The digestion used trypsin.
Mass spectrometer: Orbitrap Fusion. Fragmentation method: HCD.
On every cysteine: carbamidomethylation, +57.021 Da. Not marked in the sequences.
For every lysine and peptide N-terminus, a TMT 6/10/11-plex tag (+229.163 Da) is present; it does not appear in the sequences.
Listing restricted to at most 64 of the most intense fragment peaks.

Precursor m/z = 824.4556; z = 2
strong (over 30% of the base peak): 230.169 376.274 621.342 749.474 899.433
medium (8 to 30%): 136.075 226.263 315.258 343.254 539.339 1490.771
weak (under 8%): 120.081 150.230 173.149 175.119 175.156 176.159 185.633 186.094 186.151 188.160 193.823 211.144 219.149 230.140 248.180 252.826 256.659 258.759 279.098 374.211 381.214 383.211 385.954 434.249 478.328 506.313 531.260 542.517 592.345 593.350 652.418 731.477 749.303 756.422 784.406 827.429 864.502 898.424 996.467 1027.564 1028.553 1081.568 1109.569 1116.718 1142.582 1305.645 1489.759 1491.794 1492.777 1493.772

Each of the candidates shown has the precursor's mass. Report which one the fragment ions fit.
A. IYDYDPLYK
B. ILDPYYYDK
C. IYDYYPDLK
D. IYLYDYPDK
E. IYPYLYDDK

It's A: IYDYDPLYK.

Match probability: 99%
Peak labels:
Y immonium: 136.075
internal-PL: 211.144
tag ion: 230.169
internal-YD: 279.098
a1: 315.258
b1: 343.254
y1: 376.274
b2: 506.313
y2: 539.339
a3: 593.350
b3: 621.342
y3: 652.418
y4: 749.474
b4: 784.406
y5: 864.502
b5: 899.433
y6: 1027.564
a7: 1081.568
b7: 1109.569
y7: 1142.582
y8: 1305.645